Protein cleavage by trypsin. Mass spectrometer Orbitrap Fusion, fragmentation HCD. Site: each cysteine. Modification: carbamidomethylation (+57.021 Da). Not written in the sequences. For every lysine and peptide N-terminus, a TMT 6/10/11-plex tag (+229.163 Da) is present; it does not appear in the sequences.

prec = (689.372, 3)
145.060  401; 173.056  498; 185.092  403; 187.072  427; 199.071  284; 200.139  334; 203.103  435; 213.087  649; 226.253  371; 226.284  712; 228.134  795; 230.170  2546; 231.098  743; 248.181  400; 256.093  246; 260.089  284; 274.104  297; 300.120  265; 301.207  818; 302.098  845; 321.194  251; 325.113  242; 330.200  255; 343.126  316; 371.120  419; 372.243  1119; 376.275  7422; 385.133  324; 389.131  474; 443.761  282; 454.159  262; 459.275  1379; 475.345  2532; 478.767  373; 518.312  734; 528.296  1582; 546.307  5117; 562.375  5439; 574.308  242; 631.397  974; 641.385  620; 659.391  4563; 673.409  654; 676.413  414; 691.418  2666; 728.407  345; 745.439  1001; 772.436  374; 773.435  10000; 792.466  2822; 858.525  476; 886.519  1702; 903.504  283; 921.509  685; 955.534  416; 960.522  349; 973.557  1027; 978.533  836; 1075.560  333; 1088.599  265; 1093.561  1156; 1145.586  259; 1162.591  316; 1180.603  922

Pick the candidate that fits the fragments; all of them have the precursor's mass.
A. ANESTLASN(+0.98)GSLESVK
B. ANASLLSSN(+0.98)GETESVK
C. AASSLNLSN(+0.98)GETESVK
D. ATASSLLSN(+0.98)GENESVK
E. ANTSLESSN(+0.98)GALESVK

C = AASSLNLSN(+0.98)GETESVK. Count of matched b and y ions: 5 for A, 14 for B, 17 for C, 5 for D and 5 for E.

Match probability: 99%
Peak identities: 145.06 (int(N(+0.98)G-CO)); 173.06 (int(N(+0.98)G)); 187.07 (int(GE)); 200.14 (int(LN-CO)); 203.10 (int(ET-CO)); 213.09 (int(ET-H2O)); 228.13 (int(LN)); 230.17 (whole tag); 231.10 (int(ET)); 260.09 (int(SN(+0.98)G)); 301.21 (b1); 302.10 (int(N(+0.98)GE)); 372.24 (b2); 376.28 (y1); 389.13 (int(SN(+0.98)GE)); 459.28 (b3); 475.35 (y2); 518.31 (a4); 528.30 (b4-H2O); 546.31 (b4); 562.38 (y3); 631.40 (a5); 641.39 (b5-H2O); 659.39 (b5); 673.41 (y4-H2O); 691.42 (y4); 745.44 (a6); 773.44 (b6); 792.47 (y5); 858.53 (a7); 886.52 (b7); 903.50 (y6-H2O); 921.51 (y6); 955.53 (b8-H2O); 960.52 (y7-H2O); 973.56 (b8); 978.53 (y7); 1093.56 (y8); 1145.59 (b10)